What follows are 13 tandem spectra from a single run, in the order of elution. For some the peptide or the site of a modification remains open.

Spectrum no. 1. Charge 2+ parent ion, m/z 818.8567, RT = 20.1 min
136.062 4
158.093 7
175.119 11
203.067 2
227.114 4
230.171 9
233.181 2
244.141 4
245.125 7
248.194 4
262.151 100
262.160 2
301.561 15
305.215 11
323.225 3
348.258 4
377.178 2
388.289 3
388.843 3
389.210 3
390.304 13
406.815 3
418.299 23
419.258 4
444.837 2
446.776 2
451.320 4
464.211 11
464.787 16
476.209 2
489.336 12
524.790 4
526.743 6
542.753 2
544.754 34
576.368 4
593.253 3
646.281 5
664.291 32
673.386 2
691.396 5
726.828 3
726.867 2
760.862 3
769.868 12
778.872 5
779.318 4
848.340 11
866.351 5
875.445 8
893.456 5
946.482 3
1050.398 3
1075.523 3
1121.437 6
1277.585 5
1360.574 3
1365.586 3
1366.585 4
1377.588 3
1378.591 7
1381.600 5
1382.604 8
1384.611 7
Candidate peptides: {"[TMTpro]-LASDS[Phospho]DAESDSR": "high"}
Order taken from the database: none
Marked peaks: y1-NH3 = 158.093, y1 = 175.119, internal SD = 203.067, y2-H2O = 244.141, y2-NH3 = 245.125, y2 = 262.151, cleaved tag = 305.215, y3 = 377.178, a1 = 390.304, b1 = 418.299, y4 = 464.211, b2 = 489.336, b3 = 576.368, y5 = 593.253, y6-H2O = 646.281, y6 = 664.291, b4-H2O = 673.386, b4 = 691.396, parent-H3PO4^2 = 769.868, y7 = 779.318, y8-H3PO4 = 848.340, b6-H3PO4 = 875.445, b7-H3PO4 = 946.482, y10-H3PO4 = 1050.398, b8-H3PO4 = 1075.523, y11-H3PO4 = 1121.437, b10-H3PO4 = 1277.585

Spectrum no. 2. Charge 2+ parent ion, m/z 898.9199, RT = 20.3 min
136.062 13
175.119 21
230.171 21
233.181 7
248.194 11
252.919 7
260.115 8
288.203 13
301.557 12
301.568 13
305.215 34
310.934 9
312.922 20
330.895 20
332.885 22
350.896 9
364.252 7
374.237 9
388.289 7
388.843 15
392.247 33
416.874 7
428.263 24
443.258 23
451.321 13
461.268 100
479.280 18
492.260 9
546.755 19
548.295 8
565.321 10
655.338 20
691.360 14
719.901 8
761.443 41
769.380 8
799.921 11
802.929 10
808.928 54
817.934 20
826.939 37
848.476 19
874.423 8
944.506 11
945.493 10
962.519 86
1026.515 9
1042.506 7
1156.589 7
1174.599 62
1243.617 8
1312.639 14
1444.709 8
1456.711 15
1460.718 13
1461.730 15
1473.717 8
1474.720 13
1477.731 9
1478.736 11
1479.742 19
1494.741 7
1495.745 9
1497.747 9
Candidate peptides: {"[TMTpro]-SSPDNS[Phospho]PVHGM[Oxidation]LR": "fairly high"}
Order taken from the database: P3-D4, N5-H9, G10-M11
Marked peaks: y1 = 175.119, y2 = 288.203, cleaved tag = 305.215, a1 = 364.252, b1 = 392.247, y4-CH4SO = 428.263, b2-H2O = 461.268, b2 = 479.280, y4 = 492.260, y5-CH4SO = 565.321, b4 = 691.360, y7-CH4SO = 761.443, b6-H3PO4 = 874.423

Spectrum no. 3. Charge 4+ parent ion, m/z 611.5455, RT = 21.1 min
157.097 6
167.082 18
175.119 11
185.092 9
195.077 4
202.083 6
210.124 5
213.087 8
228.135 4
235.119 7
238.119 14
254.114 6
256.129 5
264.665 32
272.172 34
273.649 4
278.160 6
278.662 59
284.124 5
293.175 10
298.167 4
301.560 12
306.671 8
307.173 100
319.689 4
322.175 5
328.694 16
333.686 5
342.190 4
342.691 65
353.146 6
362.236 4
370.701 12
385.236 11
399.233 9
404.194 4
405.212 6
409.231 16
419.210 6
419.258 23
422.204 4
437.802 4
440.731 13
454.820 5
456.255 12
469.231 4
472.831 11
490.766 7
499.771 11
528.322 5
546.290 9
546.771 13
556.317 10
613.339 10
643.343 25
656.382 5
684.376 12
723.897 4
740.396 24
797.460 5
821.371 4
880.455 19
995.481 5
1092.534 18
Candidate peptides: {"[TMTpro]-GGHGAINSPSAPDAS[Phospho]PPHHPR": "high"}
Order taken from the database: P9-S15
Marked peaks: internal SP-CO = 157.097, internal SP-H2O = 167.082, y1 = 175.119, internal SP = 185.092, internal NS = 202.083, internal PD = 213.087, internal IN = 228.135, internal PH = 235.119, internal PSA-H2O = 238.119, internal PSA = 256.129, y2 = 272.172, y4^2 = 273.649, b3^2 = 278.662, internal APD = 284.124, b4-H2O^2 = 298.167, b4^2 = 307.173, y5^2 = 322.175, b5-H2O^2 = 333.686, b5^2 = 342.691, b1 = 362.236, y6^2 = 370.701, b6^2 = 399.233, y7-H3PO4^2 = 405.212, y3 = 409.231, b2 = 419.258, y8-H3PO4^2 = 440.731, b7^2 = 456.255, internal PPHH = 469.231, b8-H2O^2 = 490.766, b8^2 = 499.771, a3 = 528.322, y4 = 546.290, y10-H3PO4^2 = 546.771, b3 = 556.317, b4 = 613.339, y5 = 643.343, a5 = 656.382, b5 = 684.376, y6 = 740.396, b6 = 797.460, y8-H3PO4 = 880.455, y9-H3PO4 = 995.481, y10-H3PO4 = 1092.534

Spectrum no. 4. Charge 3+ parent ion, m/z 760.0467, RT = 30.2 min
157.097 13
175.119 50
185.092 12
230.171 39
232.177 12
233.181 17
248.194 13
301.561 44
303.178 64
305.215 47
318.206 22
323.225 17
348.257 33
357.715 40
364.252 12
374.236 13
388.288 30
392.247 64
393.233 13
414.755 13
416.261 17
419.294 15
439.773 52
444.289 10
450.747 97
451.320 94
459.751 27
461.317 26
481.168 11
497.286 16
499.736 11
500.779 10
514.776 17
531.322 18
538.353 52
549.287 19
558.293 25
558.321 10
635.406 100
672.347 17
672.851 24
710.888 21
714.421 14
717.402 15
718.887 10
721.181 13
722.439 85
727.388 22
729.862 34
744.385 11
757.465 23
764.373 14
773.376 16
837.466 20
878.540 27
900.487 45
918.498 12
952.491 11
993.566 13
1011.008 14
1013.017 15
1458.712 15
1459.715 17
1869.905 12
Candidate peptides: {"[TMTpro]-RSPS[Phospho]ADQSLDDSPSK[TMTpro]": "fairly high"}
Order taken from the database: S2-D6, Q7-L9
Marked peaks: internal SP-CO = 157.097, internal SP = 185.092, cleaved tag = 305.215, y3^2 = 318.206, b4-H3PO4^2 = 357.715, b5-H3PO4^2 = 393.233, b6-H3PO4^2 = 450.747, y1 = 451.320, b1 = 461.317, b6^2 = 499.736, b7-H3PO4^2 = 514.776, b2-NH3 = 531.322, y2 = 538.353, b8-H3PO4^2 = 558.293, y3 = 635.406, b10-H3PO4^2 = 672.347, b10-H3PO4^2 13C = 672.851, b4-H3PO4 = 714.421, y4 = 722.439, parent-H3PO4^3 = 727.388, b11-H3PO4^2 = 729.862, b12-H3PO4^2 = 773.376, y5 = 837.466, b6-H3PO4 = 900.487, y6 = 952.491, b11-H3PO4 = 1458.712, b11-H3PO4 13C = 1459.715

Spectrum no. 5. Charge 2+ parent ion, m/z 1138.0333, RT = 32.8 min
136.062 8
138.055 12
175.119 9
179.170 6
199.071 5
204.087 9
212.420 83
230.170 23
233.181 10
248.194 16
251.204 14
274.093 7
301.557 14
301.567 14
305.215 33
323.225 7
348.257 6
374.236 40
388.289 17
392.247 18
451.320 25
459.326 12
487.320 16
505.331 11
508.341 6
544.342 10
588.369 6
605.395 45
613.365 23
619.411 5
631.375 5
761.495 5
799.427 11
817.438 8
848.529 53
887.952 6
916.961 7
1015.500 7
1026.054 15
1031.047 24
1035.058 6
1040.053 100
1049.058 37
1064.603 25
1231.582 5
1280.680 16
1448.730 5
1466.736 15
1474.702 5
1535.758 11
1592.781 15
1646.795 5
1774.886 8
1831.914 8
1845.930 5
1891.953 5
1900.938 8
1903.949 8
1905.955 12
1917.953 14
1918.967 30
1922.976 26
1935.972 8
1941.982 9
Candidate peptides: {"[TMTpro]-S[Phospho]LGSGES[Phospho]ESESRPGK[TMTpro]": "low", "[TMTpro]-S[Phospho]LGS[Phospho]GESESESRPGK[TMTpro]": "very low"}
Localization is not certain.
Marked peaks (best match): cleaved tag = 305.215, y1 = 451.320, b2-H3PO4 = 487.320, y2 = 508.341, b3-H3PO4 = 544.342, y3-NH3 = 588.369, y3 = 605.395, b4-H3PO4 = 631.375, y4 = 761.495, b6-H3PO4 = 817.438, y5 = 848.529, y7 = 1064.603, y11-H3PO4 = 1448.730, y12-H3PO4 = 1535.758, y13-H3PO4 = 1592.781

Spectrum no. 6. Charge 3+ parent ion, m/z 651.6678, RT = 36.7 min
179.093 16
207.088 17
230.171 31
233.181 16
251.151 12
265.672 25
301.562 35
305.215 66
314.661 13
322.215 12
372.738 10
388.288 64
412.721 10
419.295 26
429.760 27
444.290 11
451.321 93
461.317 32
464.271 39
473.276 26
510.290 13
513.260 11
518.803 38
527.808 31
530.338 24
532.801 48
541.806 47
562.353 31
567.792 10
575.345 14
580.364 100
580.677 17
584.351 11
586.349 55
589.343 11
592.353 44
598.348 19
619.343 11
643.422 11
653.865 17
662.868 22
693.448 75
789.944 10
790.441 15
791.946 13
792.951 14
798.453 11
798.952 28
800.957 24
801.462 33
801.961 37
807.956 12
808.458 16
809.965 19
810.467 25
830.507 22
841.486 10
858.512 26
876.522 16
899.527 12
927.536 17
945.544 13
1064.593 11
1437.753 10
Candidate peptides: {"[TMTpro]-RS[Phospho]LTNS[Phospho]HLEK[TMTpro]": "high"}
Order taken from the database: L3-S6
Marked peaks: b2-H3PO4^2 = 265.672, cleaved tag = 305.215, b2^2 = 314.661, b3-H3PO4^2 = 322.215, b4-H3PO4^2 = 372.738, b4-H2O^2 = 412.721, b5-H3PO4^2 = 429.760, y1 = 451.321, b1 = 461.317, b6-H3PO4^2 = 513.260, b2-H3PO4 = 530.338, y2-H2O = 562.353, y2 = 580.364, b3-H3PO4 = 643.422, y3 = 693.448, y4 = 830.507, b5-H3PO4 = 858.512, y5-H3PO4 = 899.527

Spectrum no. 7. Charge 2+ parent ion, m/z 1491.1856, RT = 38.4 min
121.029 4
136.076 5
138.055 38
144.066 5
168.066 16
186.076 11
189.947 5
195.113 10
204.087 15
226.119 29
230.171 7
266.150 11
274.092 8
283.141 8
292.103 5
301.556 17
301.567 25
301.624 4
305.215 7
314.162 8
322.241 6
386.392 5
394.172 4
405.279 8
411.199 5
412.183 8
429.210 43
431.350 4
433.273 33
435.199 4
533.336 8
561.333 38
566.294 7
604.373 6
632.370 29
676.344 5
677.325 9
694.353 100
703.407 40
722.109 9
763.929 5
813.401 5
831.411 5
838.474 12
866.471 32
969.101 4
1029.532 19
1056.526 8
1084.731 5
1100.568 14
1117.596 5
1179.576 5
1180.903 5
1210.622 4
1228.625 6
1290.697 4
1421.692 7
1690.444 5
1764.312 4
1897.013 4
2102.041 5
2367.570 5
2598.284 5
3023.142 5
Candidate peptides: {"[TMTpro]-QQAAYYAQTS[Phospho]PQGM[Oxidation]PQHPPAPQGQ": "low", "[TMTpro]-QQAAYYAQT[Phospho]SPQGM[Oxidation]PQHPPAPQGQ": "low"}
Localization is not certain.
Marked peaks (best match): imm Y = 136.076, internal PP = 195.113, internal PQ = 226.119, internal PPA = 266.150, internal PQG = 283.141, cleaved tag = 305.215, a1 = 405.279, y4-H2O = 411.199, y4-NH3 = 412.183, y4 = 429.210, b1 = 433.273, a2 = 533.336, b2 = 561.333, a3 = 604.373, b3 = 632.370, y7-NH3 = 677.325, y7 = 694.353, b4 = 703.407, y8 = 831.411, a5 = 838.474, b5 = 866.471, b6 = 1029.532, y10 = 1056.526, b7 = 1100.568, b8-H2O = 1210.622, b8 = 1228.625, y14-CH4SO = 1421.692

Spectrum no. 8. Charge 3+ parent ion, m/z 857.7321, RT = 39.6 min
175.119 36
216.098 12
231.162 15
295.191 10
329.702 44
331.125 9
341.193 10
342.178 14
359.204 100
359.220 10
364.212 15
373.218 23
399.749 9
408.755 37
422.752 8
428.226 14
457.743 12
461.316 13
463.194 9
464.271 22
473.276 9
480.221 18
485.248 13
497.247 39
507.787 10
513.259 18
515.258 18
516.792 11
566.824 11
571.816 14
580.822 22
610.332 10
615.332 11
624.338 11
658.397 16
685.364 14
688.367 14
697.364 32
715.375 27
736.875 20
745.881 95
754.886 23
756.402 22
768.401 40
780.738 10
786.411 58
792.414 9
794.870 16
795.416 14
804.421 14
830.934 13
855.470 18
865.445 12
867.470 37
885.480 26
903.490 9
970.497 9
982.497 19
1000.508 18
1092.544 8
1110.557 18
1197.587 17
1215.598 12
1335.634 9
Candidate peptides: {"[TMTpro]-RQS[Phospho]SVTSQSQDVASLSS[Phospho]PSR": "fairly high"}
Order taken from the database: S3-D11, V12-S17, P18-S19
Marked peaks: y1 = 175.119, internal SQ = 216.098, b1^2 = 231.162, b2^2 = 295.191, b3-H3PO4^2 = 329.702, internal SQD = 331.125, y3-H2O = 341.193, y3-NH3 = 342.178, y3 = 359.204, b4-H3PO4^2 = 373.218, b5-H3PO4^2 = 422.752, y4-H3PO4 = 428.226, b1 = 461.316, b6-H3PO4^2 = 473.276, b6-H2O^2 = 513.259, y5-H3PO4 = 515.258, b7-H3PO4^2 = 516.792, b8-H3PO4^2 = 580.822, b9-H3PO4^2 = 624.338, b3-H3PO4 = 658.397, b10-H3PO4^2 = 688.367, y7-H3PO4 = 715.375, b11-H3PO4^2 = 745.881, y8-H3PO4 = 786.411, b11^2 = 794.870, b12-H3PO4^2 = 795.416, b13-H3PO4^2 = 830.934, y9-H3PO4 = 885.480, y10-H3PO4 = 1000.508, y12-H3PO4 = 1215.598

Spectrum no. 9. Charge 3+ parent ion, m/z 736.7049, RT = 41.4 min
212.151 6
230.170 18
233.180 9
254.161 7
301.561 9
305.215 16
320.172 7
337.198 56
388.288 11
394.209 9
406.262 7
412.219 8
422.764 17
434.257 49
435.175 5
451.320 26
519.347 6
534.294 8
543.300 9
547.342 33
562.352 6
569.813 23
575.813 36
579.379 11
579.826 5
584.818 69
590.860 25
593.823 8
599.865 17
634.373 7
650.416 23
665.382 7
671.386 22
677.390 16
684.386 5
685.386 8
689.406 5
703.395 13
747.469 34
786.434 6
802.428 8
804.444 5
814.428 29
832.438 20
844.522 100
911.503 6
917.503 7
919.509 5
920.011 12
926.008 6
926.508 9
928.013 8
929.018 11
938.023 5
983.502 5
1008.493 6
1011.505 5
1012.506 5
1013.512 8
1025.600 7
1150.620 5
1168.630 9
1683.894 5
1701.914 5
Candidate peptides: {"[TMTpro]-ELSS[Phospho]EPRT[Phospho]PPAQK[TMTpro]": "fairly high"}
Order taken from the database: S4-T8
Marked peaks: internal PR = 254.161, cleaved tag = 305.215, internal PPAQ = 394.209, a1 = 406.262, y5^2 = 422.764, b1 = 434.257, internal PRT[Phospho] = 435.175, y1 = 451.320, a2 = 519.347, b7-H3PO4^2 = 543.300, b2 = 547.342, y2-NH3 = 562.352, y2 = 579.379, y8-H3PO4^2 = 590.860, b3 = 634.373, y3 = 650.416, b4-H3PO4 = 703.395, y4 = 747.469, b5-H3PO4 = 832.438, y5 = 844.522

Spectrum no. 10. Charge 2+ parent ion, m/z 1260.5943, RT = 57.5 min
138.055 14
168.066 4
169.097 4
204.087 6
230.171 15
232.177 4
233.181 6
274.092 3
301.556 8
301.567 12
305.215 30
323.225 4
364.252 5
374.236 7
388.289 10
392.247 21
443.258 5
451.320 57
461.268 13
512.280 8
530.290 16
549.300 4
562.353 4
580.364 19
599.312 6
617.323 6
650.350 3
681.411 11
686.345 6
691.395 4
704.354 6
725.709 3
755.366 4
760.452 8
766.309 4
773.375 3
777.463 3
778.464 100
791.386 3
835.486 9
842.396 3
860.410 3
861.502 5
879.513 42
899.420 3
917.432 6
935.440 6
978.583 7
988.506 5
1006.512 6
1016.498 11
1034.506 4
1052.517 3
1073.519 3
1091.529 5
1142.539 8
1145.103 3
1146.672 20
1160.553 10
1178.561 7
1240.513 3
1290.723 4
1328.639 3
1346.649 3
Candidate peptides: {"[TMTpro]-SS[Phospho]SSSSSGVGS[Phospho]PAVTPTEK[TMTpro]": "very low", "[TMTpro]-SS[Phospho]SSSSS[Phospho]GVGSPAVTPTEK[TMTpro]": "very low", "[TMTpro]-SS[Phospho]SSSS[Phospho]SGVGSPAVTPTEK[TMTpro]": "very low", "[TMTpro]-SSSSS[Phospho]SSGVGS[Phospho]PAVTPTEK[TMTpro]": "very low"}
Localization is not certain.
Marked peaks (best match): internal PA = 169.097, cleaved tag = 305.215, a1 = 364.252, b1 = 392.247, y1 = 451.320, b2-H3PO4 = 461.268, y2-H2O = 562.353, y2 = 580.364, y3 = 681.411, y4-H2O = 760.452, y4 = 778.464, y5-H2O = 861.502, y5 = 879.513, y6 = 978.583, b9-H3PO4 = 1052.517, y8 = 1146.672

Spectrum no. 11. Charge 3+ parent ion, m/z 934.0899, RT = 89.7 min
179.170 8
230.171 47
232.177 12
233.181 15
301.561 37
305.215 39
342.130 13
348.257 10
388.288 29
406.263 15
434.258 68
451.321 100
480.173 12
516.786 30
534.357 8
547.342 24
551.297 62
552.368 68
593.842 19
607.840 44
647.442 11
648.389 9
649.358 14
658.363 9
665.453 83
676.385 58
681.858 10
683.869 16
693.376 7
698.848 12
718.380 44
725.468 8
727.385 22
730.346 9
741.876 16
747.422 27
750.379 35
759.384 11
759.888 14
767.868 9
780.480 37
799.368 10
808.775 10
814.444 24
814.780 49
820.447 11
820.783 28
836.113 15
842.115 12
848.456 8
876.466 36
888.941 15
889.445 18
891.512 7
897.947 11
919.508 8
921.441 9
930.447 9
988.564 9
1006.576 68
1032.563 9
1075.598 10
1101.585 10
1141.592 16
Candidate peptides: not identified

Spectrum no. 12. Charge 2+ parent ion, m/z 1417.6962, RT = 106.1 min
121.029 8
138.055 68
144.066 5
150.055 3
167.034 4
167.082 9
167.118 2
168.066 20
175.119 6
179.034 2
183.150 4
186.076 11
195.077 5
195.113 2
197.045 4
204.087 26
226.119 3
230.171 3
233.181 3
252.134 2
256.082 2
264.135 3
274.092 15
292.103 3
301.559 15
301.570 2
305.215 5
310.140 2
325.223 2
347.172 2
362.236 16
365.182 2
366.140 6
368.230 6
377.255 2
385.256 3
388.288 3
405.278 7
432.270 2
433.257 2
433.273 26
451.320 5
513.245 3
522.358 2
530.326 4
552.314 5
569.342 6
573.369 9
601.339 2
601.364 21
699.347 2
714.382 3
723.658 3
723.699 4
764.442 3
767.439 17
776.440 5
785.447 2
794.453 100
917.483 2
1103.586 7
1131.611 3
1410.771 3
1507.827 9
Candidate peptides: {"[TMTpro]-GAPAPSPPT[Phospho]S[Phospho]PPPLPPDPQPSPLR": "low", "[TMTpro]-GAPAPS[Phospho]PPTS[Phospho]PPPLPPDPQPSPLR": "very low", "[TMTpro]-GAPAPS[Phospho]PPT[Phospho]SPPPLPPDPQPSPLR": "very low"}
Localization is not certain.
Marked peaks (best match): internal PP-CO = 167.118, y1 = 175.119, internal PP = 195.113, internal PQ = 226.119, cleaved tag = 305.215, internal PPD = 310.140, b1 = 362.236, y3-NH3 = 368.230, y3 = 385.256, a2 = 405.278, b2 = 433.273, b3 = 530.326, y5-NH3 = 552.314, y5 = 569.342, a4 = 573.369, b4 = 601.364, b6-H2O = 767.439, y7-H2O = 776.440, b6 = 785.447, y7 = 794.453, y10 = 1103.586, y13 = 1410.771, y14 = 1507.827

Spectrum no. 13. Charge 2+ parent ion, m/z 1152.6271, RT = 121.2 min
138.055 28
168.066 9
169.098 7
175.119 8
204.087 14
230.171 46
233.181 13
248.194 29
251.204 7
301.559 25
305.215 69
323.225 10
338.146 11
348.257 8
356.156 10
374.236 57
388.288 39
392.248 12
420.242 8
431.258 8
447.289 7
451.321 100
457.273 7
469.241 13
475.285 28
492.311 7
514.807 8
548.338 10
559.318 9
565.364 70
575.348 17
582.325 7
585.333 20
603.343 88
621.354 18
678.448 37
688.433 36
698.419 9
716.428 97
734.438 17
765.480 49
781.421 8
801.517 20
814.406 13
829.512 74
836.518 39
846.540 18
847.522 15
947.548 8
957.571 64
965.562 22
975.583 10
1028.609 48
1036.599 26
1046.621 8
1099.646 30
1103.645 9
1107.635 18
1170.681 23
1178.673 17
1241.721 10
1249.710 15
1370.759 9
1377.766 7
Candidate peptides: {"[TMTpro]-S[Phospho]TQLLQAAAAEASLNK[TMTpro]": "low", "[TMTpro]-ST[Phospho]QLLQAAAAEASLNK[TMTpro]": "very low"}
Localization is not certain.
Marked peaks (best match): cleaved tag = 305.215, y1 = 451.321, b2-H3PO4 = 475.285, y2-NH3 = 548.338, y2 = 565.364, b3-H3PO4 = 603.343, y3 = 678.448, b4-H3PO4 = 716.428, y4 = 765.480, b4 = 814.406, b5-H3PO4 = 829.512, y5 = 836.518, y6-H2O = 947.548, b6-H3PO4 = 957.571, y6 = 965.562, b7-H3PO4 = 1028.609, y7 = 1036.599, b8-H3PO4 = 1099.646, parent-H3PO4^2 = 1103.645, y8 = 1107.635, b9-H3PO4 = 1170.681, y9 = 1178.673, b10-H3PO4 = 1241.721, y10 = 1249.710, b11-H3PO4 = 1370.759, y11 = 1377.766

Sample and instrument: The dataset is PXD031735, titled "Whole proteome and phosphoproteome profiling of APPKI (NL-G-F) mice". Source species: Mus musculus. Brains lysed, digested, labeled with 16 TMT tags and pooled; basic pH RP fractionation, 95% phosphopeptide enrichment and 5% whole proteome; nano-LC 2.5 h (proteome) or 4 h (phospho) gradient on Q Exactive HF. Sample details: material: brain. Digestion protease: trypsin. Peptides were fragmented with HCD and the spectra were recorded on Q Exactive HF.